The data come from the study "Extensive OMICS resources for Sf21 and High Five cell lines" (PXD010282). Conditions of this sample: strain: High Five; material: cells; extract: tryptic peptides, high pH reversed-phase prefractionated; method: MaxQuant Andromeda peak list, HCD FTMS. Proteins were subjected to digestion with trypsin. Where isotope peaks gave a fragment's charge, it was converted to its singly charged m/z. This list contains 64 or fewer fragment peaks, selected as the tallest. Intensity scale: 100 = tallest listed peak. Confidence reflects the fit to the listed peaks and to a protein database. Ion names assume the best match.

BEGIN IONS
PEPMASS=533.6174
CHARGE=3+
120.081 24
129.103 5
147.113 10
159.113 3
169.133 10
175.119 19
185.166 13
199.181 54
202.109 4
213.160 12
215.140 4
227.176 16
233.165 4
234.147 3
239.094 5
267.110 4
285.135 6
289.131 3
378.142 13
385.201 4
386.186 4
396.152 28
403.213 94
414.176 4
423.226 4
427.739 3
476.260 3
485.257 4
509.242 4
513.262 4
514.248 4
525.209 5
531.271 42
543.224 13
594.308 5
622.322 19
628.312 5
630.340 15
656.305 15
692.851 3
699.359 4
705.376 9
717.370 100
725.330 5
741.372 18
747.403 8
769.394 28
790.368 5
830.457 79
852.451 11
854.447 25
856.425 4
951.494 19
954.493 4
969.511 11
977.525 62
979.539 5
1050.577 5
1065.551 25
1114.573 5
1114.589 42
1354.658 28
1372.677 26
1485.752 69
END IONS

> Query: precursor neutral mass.
The calculation (m/z − 1.00728) × 3 returns 1597.830 Da.

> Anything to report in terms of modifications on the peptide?
The answer is no.

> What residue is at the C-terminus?
Arginine, symbol R.

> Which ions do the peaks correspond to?
- immonium F, 120.081
- y1, 175.119
- a2, 199.181
- y3++, 202.109
- b2, 227.176
- int EH, 267.110
- int HF, 285.135
- y2-NH3, 289.131
- int EEH-H2O, 378.142
- b6++, 385.201
- y3-NH3, 386.186
- int EEH, 396.152
- y3, 403.213
- int EHF, 414.176
- b4, 485.257
- y4-H2O, 513.262
- y4-NH3, 514.248
- y4, 531.271
- int EEHF, 543.224
- b5, 622.322
- y5, 630.340
- y6-H2O, 699.359
- y6, 717.370
- b6, 769.394
- y7, 830.457
- b8-H2O, 951.494
- b8, 969.511
- y8, 977.525
- b9-H2O, 1050.577
- y9, 1114.589
- y11-H2O, 1354.658
- y11, 1372.677
- y12, 1485.752

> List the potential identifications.
#1 LLEEHFISVQPMR - 0.99

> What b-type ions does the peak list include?
b2, b4, b5, b6 and b8.

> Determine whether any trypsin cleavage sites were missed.
No.

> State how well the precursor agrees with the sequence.
By calculation the m/z is 533.6168, which means an error of +1.1 ppm.

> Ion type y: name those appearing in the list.
y1, y3, y4, y5, y6, y7, y8, y9, y11 and y12.